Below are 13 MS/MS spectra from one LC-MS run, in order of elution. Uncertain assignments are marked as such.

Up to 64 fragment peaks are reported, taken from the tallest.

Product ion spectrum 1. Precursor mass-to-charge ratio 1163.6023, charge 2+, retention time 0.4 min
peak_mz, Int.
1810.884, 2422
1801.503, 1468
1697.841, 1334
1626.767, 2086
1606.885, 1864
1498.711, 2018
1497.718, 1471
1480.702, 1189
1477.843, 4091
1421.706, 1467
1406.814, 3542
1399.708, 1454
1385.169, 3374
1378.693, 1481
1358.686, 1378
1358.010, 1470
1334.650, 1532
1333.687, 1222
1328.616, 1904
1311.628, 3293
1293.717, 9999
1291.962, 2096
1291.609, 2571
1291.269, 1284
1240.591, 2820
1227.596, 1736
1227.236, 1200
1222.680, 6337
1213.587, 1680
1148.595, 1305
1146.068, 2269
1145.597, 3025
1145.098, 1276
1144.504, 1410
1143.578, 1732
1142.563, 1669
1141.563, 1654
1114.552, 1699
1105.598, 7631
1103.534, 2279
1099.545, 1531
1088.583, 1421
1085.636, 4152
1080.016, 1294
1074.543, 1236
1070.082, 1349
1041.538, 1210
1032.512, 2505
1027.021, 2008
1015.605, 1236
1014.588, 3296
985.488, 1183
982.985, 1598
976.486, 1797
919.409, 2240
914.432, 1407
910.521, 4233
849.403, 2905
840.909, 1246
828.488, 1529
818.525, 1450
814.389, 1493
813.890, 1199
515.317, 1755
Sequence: DAGFDTLQAIAHASVEAISALPK at M+1 (99%)
Modified residues: none; Chemical formula: C103H165N27O34; Calculated monoisotopic mass: 2324.2012 Da; Share of listed intensity explained: 58%; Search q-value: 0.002
Peaks accounted for: y5 (515.317); b16^2 (813.890); b16^2 13C (814.389); y8 (828.488); b17-NH3^2 (840.909); b17^2 (849.403); y18^2 (910.521); b9 (919.409); b20-NH3^2 (976.486); y10 (1014.588); b10 (1032.512); b21^2 (1041.538); y21^2 (1070.082); y11 (1085.636); b11 (1103.534); y22^2 (1105.598); y12 (1222.680); b12 (1240.591); y13 (1293.717); b13 (1311.628); y14 (1406.814); y15 (1477.843); b15-NH3 (1480.702); b15 (1497.718); b15 13C (1498.711); b16 (1626.767); b17 (1697.841); b18 (1810.884)

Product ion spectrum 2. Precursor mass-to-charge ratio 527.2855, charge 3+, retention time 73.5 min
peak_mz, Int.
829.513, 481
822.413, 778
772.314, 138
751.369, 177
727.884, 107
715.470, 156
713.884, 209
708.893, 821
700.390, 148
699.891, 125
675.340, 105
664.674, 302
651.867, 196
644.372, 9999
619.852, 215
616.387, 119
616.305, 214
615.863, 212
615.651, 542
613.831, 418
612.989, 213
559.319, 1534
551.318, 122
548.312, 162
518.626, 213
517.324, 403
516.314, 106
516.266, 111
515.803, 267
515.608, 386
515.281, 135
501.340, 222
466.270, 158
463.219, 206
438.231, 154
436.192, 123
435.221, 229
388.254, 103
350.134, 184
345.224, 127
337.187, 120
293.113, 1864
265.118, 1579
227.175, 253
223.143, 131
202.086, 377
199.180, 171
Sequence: YEGLSVSALTN(deam)LRR (75%); alternatively something unlisted (25%)
Peaks accounted for: a2 (265.118); b2 (293.113); b3 (350.134); a4 (435.221); b4 (463.219); y8^2 (466.270); y9^2 (515.803); y10^2 (559.319); y11^2 (615.863); y12^2 (644.372); y13-H2O^2 (699.891); y13-H2O^2 13C (700.390); y13^2 (708.893)

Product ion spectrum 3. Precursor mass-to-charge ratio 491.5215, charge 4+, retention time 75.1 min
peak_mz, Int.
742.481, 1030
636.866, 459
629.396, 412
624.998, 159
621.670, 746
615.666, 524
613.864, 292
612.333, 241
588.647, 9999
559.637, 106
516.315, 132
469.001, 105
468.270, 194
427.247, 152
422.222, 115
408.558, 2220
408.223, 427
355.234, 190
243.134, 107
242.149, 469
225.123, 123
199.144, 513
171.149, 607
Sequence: VVSDKAQAIDVFKDLASR at M+1 (55%); alternatively something unlisted (45%)
Peaks accounted for: a2 (171.149); b2 (199.144); y8^2 (468.270); y15^3 (559.637); y16^3 (588.647); y17^3 (621.670)

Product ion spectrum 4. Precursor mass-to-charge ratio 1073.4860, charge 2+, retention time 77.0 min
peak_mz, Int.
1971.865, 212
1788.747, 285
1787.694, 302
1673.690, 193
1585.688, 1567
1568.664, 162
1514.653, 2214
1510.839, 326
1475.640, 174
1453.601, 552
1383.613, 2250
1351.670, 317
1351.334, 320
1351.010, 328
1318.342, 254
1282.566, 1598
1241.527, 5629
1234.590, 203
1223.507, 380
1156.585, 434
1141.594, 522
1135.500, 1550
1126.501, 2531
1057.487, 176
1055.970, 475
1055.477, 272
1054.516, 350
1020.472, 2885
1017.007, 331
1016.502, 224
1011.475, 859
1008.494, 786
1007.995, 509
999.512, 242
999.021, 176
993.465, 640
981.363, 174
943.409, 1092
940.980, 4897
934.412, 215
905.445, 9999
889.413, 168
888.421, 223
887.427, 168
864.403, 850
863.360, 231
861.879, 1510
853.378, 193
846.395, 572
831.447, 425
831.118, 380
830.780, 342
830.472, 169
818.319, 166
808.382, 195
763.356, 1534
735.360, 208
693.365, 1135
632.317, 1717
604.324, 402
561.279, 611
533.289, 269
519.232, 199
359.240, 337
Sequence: IFYHAMTFDDPN(deam)GYNALR (98%)
Modified residues: deamidation on N12; Chemical formula: C98H136N24O29S; Calculated monoisotopic mass: 2144.9626 Da; Share of listed intensity explained: 75%; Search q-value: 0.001
Peaks accounted for: y3 (359.240); FYHA internal (519.232); a4 (533.289); b4 (561.279); a5 (604.324); b5 (632.317); y6 (693.365); a6 (735.360); b6 (763.356); b7-H2O (846.395); y15^2 (861.879); b7 (864.403); y8-NH3 (888.421); y8 (905.445); y16-H2O^2 (934.412); y16^2 (943.409); b8-H2O (993.465); b8 (1011.475); y9 (1020.472); b9 (1126.501); y10 (1135.500); b10-H2O (1223.507); b10 (1241.527); y11 (1282.566); y12 (1383.613); b12 (1453.601); y13 (1514.653); y14-NH3 (1568.664); y14 (1585.688); b14 (1673.690); b17 (1971.865)

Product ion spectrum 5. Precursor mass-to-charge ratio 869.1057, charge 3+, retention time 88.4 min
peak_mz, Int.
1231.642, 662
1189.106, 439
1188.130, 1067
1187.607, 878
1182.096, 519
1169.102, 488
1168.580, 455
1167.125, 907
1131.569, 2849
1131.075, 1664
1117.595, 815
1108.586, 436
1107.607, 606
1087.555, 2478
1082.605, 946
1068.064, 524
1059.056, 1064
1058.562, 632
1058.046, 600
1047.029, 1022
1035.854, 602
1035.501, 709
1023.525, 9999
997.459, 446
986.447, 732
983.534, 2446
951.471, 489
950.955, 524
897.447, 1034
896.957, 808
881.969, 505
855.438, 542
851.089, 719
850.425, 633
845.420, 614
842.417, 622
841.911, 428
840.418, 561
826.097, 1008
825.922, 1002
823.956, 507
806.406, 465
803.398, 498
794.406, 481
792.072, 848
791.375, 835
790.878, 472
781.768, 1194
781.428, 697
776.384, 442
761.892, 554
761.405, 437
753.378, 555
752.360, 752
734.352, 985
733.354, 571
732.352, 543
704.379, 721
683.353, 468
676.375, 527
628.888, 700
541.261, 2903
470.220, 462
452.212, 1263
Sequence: ETLSGAPGVLVWDDPAHDLYPVPR at M+1 (90%)
Modified residues: none; Chemical formula: C119H178N30O36; Calculated monoisotopic mass: 2603.3020 Da; Share of listed intensity explained: 41%; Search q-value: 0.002
Peaks accounted for: b5-H2O (470.220); b6-H2O (541.261); y13^2 (790.878); y13^2 13C (791.375); b9-H2O (794.406); y14^2 (840.418); y15^2 (896.957); y18^2 (1023.525); y19^2 (1059.056); y20^2 (1087.555); y21^2 (1131.075); y21^2 13C (1131.569); y22^2 (1187.607)

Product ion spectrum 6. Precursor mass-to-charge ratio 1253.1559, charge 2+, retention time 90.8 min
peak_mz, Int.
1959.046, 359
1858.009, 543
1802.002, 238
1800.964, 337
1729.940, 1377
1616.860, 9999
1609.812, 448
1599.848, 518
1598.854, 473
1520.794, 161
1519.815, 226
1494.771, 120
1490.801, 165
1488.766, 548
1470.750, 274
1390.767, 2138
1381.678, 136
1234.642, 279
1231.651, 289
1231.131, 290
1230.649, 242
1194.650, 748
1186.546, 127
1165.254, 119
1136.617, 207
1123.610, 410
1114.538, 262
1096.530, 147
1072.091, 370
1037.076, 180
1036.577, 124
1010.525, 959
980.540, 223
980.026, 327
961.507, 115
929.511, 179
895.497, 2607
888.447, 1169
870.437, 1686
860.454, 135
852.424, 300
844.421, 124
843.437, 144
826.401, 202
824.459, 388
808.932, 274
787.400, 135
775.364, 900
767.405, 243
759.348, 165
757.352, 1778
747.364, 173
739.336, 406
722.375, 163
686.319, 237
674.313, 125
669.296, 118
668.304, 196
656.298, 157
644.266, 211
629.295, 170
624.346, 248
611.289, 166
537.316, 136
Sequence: TMEALTGALPEPVAIDASLSSFRK at M+1 (99%)
Modified residues: none; Chemical formula: C110H182N28O36S; Calculated monoisotopic mass: 2503.2992 Da; Share of listed intensity explained: 84%; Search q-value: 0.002
Peaks accounted for: y4 (537.316); y5 (624.346); b6-H2O (629.295); b7-H2O (686.319); a8 (747.364); b8-H2O (757.352); b8 (775.364); y15^2 (808.932); y7 (824.459); a9 (860.454); b9-H2O (870.437); b9 (888.447); y8 (895.497); y18^2 (929.511); y19^2 (980.026); y9 (1010.525); y20^2 (1036.577); y20^2 13C (1037.076); y21^2 (1072.091); b11-H2O (1096.530); b11 (1114.538); y10 (1123.610); y22^2 (1136.617); y11 (1194.650); b14 (1381.678); y13 (1390.767); b15 (1494.771); y14 (1519.815); y15-H2O (1598.854); y15-NH3 (1599.848); b16 (1609.812); y15 (1616.860); y16 (1729.940); y17 (1800.964); y18 (1858.009); y19 (1959.046)

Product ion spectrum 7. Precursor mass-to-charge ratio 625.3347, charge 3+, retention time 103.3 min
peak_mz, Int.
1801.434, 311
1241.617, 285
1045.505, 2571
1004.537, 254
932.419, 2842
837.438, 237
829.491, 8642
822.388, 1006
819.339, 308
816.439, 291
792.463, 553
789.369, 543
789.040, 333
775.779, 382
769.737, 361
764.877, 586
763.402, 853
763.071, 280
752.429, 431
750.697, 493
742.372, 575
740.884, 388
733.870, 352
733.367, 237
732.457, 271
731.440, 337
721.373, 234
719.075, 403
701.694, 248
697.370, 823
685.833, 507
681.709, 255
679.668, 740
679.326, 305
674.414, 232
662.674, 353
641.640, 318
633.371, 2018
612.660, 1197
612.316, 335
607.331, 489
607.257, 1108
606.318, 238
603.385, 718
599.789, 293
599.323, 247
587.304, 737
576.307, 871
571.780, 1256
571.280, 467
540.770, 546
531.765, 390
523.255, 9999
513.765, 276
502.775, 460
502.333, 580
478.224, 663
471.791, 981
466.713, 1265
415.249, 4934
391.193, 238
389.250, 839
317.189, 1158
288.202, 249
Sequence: VMAGMQ(deam)EALLPVPFLTR (80%); alternatively something unlisted (20%)
Peaks accounted for: y5^2 (317.189); y3 (389.250); y7^2 (415.249); y8^2 (471.791); y5 (633.371); b8 (819.339); y7 (829.491); b9 (932.419); b10 (1045.505); b12 (1241.617)

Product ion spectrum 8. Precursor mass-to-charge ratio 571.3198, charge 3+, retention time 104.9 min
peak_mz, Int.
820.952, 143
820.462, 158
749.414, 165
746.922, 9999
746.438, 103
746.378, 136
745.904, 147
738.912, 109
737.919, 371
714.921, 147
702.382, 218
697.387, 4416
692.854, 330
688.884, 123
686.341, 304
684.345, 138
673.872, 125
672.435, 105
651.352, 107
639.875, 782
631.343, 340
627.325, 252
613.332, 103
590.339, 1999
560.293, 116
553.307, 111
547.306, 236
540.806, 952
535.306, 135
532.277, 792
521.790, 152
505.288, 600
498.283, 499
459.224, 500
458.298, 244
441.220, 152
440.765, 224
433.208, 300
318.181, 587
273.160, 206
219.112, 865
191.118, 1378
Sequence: AFVDVVAQ(deam)AHTILTPK at M+1 (90%)
Modified residues: deamidation on Q8; Chemical formula: C79H127N19O23; Calculated monoisotopic mass: 1709.9352 Da; Share of listed intensity explained: 88%
Peaks accounted for: a2 (191.118); b2 (219.112); b3 (318.181); b4 (433.208); y8^2 (440.765); y4 (458.298); y14^3 (498.283); y9^2 (505.288); b5 (532.277); y10^2 (540.806); y15^3 (547.306); y11^2 (590.339); b6-H2O (613.332); b12^2 (627.325); b6 (631.343); y12^2 (639.875); y6 (672.435); y13^2 (697.387); b7 (702.382); y14-H2O^2 (737.919); y14^2 (746.922); y15^2 (820.462)

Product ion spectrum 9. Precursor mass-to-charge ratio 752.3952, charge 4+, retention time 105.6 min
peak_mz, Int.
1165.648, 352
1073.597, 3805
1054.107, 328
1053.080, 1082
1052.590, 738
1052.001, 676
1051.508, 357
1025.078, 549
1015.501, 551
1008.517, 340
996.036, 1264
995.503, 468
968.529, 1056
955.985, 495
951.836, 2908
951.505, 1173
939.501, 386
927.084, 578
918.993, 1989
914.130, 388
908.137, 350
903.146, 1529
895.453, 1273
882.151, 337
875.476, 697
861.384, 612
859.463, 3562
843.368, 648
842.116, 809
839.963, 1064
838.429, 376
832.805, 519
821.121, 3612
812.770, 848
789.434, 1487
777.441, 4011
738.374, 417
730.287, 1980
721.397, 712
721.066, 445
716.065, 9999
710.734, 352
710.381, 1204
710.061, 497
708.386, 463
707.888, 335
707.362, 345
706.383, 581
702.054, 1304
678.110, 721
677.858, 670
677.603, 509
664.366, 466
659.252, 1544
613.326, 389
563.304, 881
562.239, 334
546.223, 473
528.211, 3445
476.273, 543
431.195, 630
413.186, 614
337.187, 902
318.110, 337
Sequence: Q(deam)GLMN(deam)MALPLVSATGSLRPLVDHEDIVK (85%); alternatively something unlisted (15%)
Modified residues: deamidation on Q1 and deamidation on N5; Chemical formula: C131H220N34O42S2; Calculated monoisotopic mass: 3005.5566 Da; Share of listed intensity explained: 61%; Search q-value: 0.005
Peaks accounted for: N(deam)MA internal (318.110); b4-H2O (413.186); b4 (431.195); b5-H2O (528.211); b5 (546.223); b6-H2O (659.252); y20^3 (716.065); b7-H2O (730.287); y22^3 (777.441); y14^2 (789.434); y23^3 (821.121); y15^2 (839.963); b8-H2O (843.368); y24^3 (859.463); b8 (861.384); y16^2 (875.476); y25^3 (903.146); y17^2 (918.993); y18^2 (968.529); y19^2 (1025.078); y20^2 (1073.597); y22^2 (1165.648)

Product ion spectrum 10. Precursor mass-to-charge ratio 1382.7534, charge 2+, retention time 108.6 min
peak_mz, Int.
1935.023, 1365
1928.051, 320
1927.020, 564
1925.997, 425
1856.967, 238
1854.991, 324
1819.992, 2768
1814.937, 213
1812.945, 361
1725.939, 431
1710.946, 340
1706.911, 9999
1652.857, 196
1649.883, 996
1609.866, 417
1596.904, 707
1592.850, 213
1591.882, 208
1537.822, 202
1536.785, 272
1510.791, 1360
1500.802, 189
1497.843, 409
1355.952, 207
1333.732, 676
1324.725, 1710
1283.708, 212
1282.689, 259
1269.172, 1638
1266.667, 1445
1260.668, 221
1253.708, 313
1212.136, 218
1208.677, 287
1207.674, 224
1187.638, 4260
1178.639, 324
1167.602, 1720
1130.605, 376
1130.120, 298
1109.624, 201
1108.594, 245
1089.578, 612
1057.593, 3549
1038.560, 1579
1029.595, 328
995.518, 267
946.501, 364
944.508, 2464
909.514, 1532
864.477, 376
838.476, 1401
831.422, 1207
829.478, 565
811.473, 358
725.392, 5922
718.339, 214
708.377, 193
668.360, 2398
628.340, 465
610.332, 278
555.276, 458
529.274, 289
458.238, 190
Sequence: LLYPVKDDIPVMLVEEALPVAEGRP at M+1 (99%)
Modified residues: none; Chemical formula: C127H207N29O37S; Calculated monoisotopic mass: 2762.4928 Da; Share of listed intensity explained: 83%; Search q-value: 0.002
Peaks accounted for: y4 (458.238); y5 (529.274); PVKDD internal (555.276); y6-H2O (610.332); y6 (628.340); PVKDDI internal (668.360); y7 (725.392); b7-H2O (811.473); b7 (829.478); y8 (838.476); y9 (909.514); b8 (944.508); a9 (1029.595); y10 (1038.560); b9 (1057.593); y20^2 (1089.578); y21-NH3^2 (1130.605); y11 (1167.602); y22-H2O^2 (1178.639); y22^2 (1187.638); b11 (1253.708); y12 (1266.667); y23^2 (1269.172); b24^2 (1324.725); b13 (1497.843); y14 (1510.791); b14 (1596.904); y15 (1609.866); y16 (1706.911); b15 (1725.939); y17 (1819.992); b16 (1854.991); y18 (1935.023)

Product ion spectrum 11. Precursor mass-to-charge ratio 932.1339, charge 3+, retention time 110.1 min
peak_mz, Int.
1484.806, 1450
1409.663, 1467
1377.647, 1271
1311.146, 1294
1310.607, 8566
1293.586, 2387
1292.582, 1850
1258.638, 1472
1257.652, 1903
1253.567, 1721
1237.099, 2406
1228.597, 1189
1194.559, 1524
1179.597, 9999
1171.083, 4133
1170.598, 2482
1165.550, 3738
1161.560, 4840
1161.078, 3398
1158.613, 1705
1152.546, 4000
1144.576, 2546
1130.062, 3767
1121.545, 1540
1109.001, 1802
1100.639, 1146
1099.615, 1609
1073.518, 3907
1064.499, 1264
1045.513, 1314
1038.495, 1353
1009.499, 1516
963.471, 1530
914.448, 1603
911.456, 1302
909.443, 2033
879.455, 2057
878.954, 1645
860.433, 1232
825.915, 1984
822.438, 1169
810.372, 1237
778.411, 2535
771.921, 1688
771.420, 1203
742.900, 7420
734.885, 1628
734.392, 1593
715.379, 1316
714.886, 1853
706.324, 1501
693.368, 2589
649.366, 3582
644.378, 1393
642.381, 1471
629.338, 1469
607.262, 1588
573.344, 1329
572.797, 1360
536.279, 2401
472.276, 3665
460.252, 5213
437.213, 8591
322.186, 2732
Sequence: SSGKTDIENLVLQVGTNQ(deam)MELVDFR (98%)
Modified residues: deamidation on Q18; Chemical formula: C119H196N32O43S; Calculated monoisotopic mass: 2793.3855 Da; Share of listed intensity explained: 66%; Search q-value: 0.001
Peaks accounted for: y2 (322.186); y3 (437.213); y4 (536.279); b11^2 (572.797); b12^2 (629.338); y5 (649.366); b13^2 (693.368); b14-NH3^2 (734.392); b14^2 (742.900); b15^2 (771.420); b15^2 13C (771.921); y6 (778.411); y14^2 (825.915); b17^2 (878.954); b17^2 13C (879.455); y7 (909.443); y8 (1038.495); b10 (1045.513); b20-H2O^2 (1064.499); b20^2 (1073.518); b21-NH3^2 (1121.545); b21^2 (1130.062); b11 (1144.576); y9 (1152.546); b22-H2O^2 (1170.598); b22-NH3^2 (1171.083); b22^2 (1179.597); b23-NH3^2 (1228.597); b23^2 (1237.099); y10 (1253.567); b12 (1257.652); y11-H2O (1292.582); y11-NH3 (1293.586); y11 (1310.607); y12 (1409.663); b14 (1484.806)

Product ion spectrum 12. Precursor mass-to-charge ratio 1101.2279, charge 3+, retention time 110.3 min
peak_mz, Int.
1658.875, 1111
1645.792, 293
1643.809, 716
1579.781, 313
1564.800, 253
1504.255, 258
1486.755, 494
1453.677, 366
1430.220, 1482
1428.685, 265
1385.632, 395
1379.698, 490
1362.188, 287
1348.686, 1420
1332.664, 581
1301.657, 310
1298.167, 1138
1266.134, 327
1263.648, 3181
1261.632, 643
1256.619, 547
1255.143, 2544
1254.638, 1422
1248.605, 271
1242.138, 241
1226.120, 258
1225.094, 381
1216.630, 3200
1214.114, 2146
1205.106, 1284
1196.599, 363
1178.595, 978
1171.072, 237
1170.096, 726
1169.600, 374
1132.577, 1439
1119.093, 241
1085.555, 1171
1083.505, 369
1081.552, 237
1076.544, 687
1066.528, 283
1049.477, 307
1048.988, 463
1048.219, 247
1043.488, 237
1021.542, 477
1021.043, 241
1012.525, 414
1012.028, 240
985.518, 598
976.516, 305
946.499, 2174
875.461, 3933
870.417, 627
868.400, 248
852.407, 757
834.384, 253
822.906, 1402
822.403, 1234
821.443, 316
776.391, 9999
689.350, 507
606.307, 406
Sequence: SEILYTYPVGALHTIPN(deam)VAQ(deam)WAVPVFEER (85%); alternatively something unlisted (15%)
Modified residues: deamidation on N17 and deamidation on Q20; Chemical formula: C155H229N35O45; Calculated monoisotopic mass: 3300.6707 Da; Share of listed intensity explained: 85%; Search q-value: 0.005
Peaks accounted for: b5 (606.307); b6-H2O (689.350); y6 (776.391); y14^2 (822.403); y14^2 13C (822.906); b7-H2O (852.407); b7 (870.417); y7 (875.461); y8 (946.499); b18-H2O^2 (976.516); b18^2 (985.518); b19-H2O^2 (1012.028); b19-NH3^2 (1012.525); b19^2 (1021.043); b19^2 13C (1021.542); b20-H2O^2 (1076.544); y19-NH3^2 (1081.552); b20^2 (1085.555); y9 (1132.577); b21-H2O^2 (1169.600); b21-H2O^2 13C (1170.096); b21^2 (1178.595); b22-H2O^2 (1205.106); b22^2 (1214.114); y22^2 (1216.630); b23-H2O^2 (1254.638); b23-NH3^2 (1255.143); y10 (1261.632); b23^2 (1263.648); y23^2 (1298.167); y11 (1332.664); y24^2 (1348.686); y25^2 (1430.220); y26^2 (1486.755); y14 (1643.809); b15 (1658.875)

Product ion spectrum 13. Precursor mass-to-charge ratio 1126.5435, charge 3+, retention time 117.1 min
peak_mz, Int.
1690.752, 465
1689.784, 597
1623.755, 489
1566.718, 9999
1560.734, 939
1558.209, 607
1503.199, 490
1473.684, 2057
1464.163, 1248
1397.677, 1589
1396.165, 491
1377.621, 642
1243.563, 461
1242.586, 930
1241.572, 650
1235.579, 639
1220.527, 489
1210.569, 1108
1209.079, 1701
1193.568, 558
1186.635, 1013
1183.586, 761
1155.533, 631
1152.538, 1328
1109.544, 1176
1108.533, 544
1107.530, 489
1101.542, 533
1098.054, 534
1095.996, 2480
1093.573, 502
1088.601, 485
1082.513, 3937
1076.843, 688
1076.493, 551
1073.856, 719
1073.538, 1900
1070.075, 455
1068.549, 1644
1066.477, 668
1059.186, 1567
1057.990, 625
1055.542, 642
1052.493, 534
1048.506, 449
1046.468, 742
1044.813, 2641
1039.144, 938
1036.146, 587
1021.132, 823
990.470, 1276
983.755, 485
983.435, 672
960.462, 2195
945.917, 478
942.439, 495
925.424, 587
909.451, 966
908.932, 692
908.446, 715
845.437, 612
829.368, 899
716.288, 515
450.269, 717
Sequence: IAPPAPETMFQDVYENSNWIIDEERGEIL at M+1 (90%)
Modified residues: none; Chemical formula: C151H226N36O50S; Calculated monoisotopic mass: 3375.5969 Da; Share of listed intensity explained: 45%; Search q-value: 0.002
Peaks accounted for: b5 (450.269); y7 (845.437); b9 (908.446); y15^2 (908.932); b9 13C (909.451); y8-H2O (942.439); y8 (960.462); y16^2 (990.470); b10 (1055.542); y9 (1073.538); y19-H2O^2 (1152.538); b11 (1183.586); y10 (1186.635); b13 (1397.677); y24^2 (1464.163); b25^2 (1473.684); b27-NH3^2 (1558.209); b14 (1560.734); b27^2 (1566.718); y28-NH3^2 (1623.755); b15 (1689.784)

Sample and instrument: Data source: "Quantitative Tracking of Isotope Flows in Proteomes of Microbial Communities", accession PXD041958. Experimental condition: organism: acid mine drainage microbial community; material: biofilm; time: time point 0; setting: laboratory bioreactor, 40 °C, aerobic. Proteins were digested with trypsin. Acquisition details: instrument LTQ Orbitrap Velos, fragmentation CID.